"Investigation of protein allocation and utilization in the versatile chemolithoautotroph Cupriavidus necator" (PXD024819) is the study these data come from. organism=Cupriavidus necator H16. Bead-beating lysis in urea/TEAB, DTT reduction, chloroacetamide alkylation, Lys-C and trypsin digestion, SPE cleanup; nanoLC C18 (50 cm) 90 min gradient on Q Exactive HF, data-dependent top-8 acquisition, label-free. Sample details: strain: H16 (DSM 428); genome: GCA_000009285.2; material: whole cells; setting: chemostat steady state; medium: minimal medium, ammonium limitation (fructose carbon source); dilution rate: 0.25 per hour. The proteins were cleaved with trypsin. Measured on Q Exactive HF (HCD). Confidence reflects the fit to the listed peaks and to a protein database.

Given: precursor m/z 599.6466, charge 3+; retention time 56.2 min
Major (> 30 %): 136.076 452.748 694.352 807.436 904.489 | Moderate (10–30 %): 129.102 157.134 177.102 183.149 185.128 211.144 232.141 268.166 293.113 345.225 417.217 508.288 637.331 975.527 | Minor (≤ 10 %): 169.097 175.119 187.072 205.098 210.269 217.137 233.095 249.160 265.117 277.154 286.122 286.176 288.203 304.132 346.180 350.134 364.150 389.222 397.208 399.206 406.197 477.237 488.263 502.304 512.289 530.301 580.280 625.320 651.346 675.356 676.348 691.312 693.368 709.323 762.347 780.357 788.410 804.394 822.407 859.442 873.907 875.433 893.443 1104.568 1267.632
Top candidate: IATMIYEAPLGEYIGR (prob. 99%)
Modifications: none
Formula: C82H129N19O24S
Theoretical neutral mass: 1795.9179 Da
Intensity explained: 88%
Cleavages seen: 14 of 15
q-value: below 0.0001
From protein: Cyclic nucleotide-binding domain-containing protein (hoxI, Q79IN9)
Order not shown by the fragments: I1-A2
Labelled peaks:
imm Y 136.076
a2 157.134
internal-AP 169.097
y1 175.119
internal-PL-CO 183.149
b2 185.128
internal-GE 187.072
internal-TM-CO 205.098
internal-PL 211.144
y2 232.141
internal-TM 233.095
internal-IY-CO 249.160
internal-YE-CO 265.117
b3-H2O 268.166
internal-IY 277.154
internal-ATM-H2O 286.122
b3 286.176
internal-YE 293.113
internal-ATM 304.132
y3 345.225
internal-TMI 346.180
internal-GEY 350.134
internal-YEA 364.150
a4 389.222
internal-PLGE 397.208
b4-H2O 399.206
internal-IYE 406.197
b4 417.217
y8++ 452.748
internal-IYEA 477.237
y9++ 488.263
a5 502.304
y4 508.288
b5-H2O 512.289
b5 530.301
y11-H2O++ 625.320
y5 637.331
b6-H2O 675.356
y6-H2O 676.348
b6 693.368
y6 694.352
b7-H2O 804.394
y7 807.436
b7 822.407
b8-H2O 875.433
b8 893.443
y8 904.489
y9 975.527
y10 1104.568
y11 1267.632